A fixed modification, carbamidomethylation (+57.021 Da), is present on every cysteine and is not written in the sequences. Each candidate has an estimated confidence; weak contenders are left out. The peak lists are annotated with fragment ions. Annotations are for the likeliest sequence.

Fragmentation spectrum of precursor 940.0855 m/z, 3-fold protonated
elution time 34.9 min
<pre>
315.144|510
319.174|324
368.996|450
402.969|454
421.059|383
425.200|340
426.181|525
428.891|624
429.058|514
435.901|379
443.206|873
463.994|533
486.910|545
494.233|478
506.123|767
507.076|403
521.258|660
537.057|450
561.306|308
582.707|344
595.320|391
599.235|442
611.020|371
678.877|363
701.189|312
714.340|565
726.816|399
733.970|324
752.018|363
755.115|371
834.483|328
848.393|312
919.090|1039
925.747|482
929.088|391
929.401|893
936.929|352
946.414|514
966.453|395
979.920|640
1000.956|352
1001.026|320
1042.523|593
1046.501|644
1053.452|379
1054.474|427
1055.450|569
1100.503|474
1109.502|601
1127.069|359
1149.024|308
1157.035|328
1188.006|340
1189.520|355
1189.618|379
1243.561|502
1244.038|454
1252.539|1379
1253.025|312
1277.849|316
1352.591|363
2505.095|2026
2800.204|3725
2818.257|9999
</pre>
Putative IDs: no peptide assigned

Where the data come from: Protease: trypsin. Acquisition was done on Q Exactive.